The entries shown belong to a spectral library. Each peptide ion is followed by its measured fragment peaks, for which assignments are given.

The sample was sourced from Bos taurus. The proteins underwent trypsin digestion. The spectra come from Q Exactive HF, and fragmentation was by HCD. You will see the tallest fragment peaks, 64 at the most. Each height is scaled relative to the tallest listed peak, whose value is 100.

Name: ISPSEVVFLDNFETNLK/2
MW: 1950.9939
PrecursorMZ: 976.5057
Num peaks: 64
147.11 2 y1
185.09 3
201.12 1 b2
260.20 2 y2
296.12 4 internal-PSE-H2O
303.98 5
314.13 6 internal-PSE
345.10 3
373.28 5
374.21 2
385.21 3 b4
413.20 10 internal-PSEV
456.32 3
458.19 4
475.29 3 y4
484.27 2
500.23 3
512.27 6 internal-PSEVV
514.25 2 b5
520.32 7
541.23 3
569.40 3
581.29 1
588.20 2
595.31 2 b6-H2O
599.30 4
604.33 2 y5
605.22 9
613.32 3 b6
633.40 7
637.28 2
654.31 5
659.34 2 internal-PSEVVF
673.29 2
690.04 2
690.31 3
700.30 2
701.28 5
712.39 2 b7
718.31 14
748.43 2
750.37 2
767.40 3
772.43 2
786.37 2
798.47 3
803.40 2
814.37 3
831.39 6
859.45 2 b8
862.47 6
865.44 4 y7
876.44 4 y15++
886.47 1
896.47 2
913.50 100
959.48 5
960.47 3
980.47 10 y8
1093.55 9 y9
1193.59 1
1240.62 21 y10
1339.69 14 y11
1438.75 4 y12
ID confidence: 0.99

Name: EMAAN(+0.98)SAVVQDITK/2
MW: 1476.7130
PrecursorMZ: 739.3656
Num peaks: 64
147.11 11 y1
154.10 8
155.08 13
172.11 18
173.13 11
175.12 12
182.09 15
183.08 9
185.09 12
199.18 12
200.10 35
215.14 13
217.22 53
233.10 21 a2
242.15 9
243.13 9
258.11 11
261.09 9 b2
283.14 29
301.15 14
303.99 13
314.12 21 b3-H2O
332.13 12 b3
337.19 16
354.21 9
355.20 20
356.19 7
365.18 19
382.21 29
383.19 40
400.22 8
435.23 10
481.28 13
482.27 28
492.26 47
587.31 8 y5-NH3
591.32 14
604.33 17 y5
609.31 8
617.81 37
658.36 7
675.35 85
703.40 22 y6
720.87 11
721.38 14
729.88 62
751.35 25
764.47 15
802.47 21 y7
865.40 62
873.50 12 y8
909.44 8
960.53 17 y9
978.48 100
1075.55 28 y10
1077.55 94
1146.60 17 y11
1147.59 9
1176.63 28
1177.62 16
1217.63 11 y12
1234.63 8
1252.58 10
1277.68 37
ID confidence: 0.99

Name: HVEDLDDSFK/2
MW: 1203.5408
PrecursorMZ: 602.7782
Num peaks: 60
141.10 8
145.09 7
147.11 44 y1
152.91 7
157.13 10
164.12 11
169.13 12
173.13 31
175.12 11
187.07 11
187.11 6
187.15 11
199.18 11
201.09 6
201.12 19
209.14 100 a2
213.03 19
216.17 67
216.20 21
219.15 8
233.13 48
237.13 83 b2
260.20 9
261.13 27
268.65 7
294.18 15 y2
303.18 17
304.01 18
332.17 24
334.14 12
344.14 8
348.17 9 b3-H2O
381.21 39 y3
390.16 32
432.85 8
473.28 10
481.21 12 b4
496.24 29 y4
529.27 37
588.31 21
594.29 8 b5
611.26 8 y5
658.32 19
659.35 30
699.40 9
709.32 12 b6
724.36 13 y6
725.34 9
771.40 14
774.82 8
806.42 11
824.35 27 b7
839.39 17 y7
872.44 40
911.37 12 b8
943.48 39
950.41 16 y8-H2O
968.42 97 y8
1003.49 14
1067.49 55 y9
ID confidence: 0.99